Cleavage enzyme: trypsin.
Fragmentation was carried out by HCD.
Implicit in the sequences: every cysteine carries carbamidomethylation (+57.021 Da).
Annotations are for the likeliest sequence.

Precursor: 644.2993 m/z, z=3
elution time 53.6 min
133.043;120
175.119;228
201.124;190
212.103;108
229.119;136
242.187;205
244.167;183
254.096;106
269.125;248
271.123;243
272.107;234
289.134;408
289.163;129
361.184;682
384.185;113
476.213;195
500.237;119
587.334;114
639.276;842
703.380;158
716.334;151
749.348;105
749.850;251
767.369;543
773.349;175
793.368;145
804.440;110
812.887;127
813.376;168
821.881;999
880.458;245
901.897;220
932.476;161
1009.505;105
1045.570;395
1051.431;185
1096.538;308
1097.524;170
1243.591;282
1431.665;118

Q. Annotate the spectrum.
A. imm. C(cam) 133.043; y1 175.119; internal PN 212.103; internal IK 242.187; internal PNG 269.125; b2-H2O 271.123; b2-NH3 272.107; b2 289.134; y3 361.184; y6++ 384.185; y4 476.213; b4 500.237; y5 639.276; y12++ 716.334; y6-H2O 749.348; y6 767.369; y13++ 773.349; y14-H2O++ 812.887; y14-NH3++ 813.376; y14++ 821.881; y7 880.458; y15++ 901.897; y8 1009.505; b9 1051.431; y9 1096.538; y10 1243.591; y12 1431.665

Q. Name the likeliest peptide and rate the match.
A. KCPNGMFSEIKYDGER (secure)

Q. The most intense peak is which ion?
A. mz=821.881; ion=y14++; description=the last 14 residues (PNGMFSEIKYDGER), charge 2+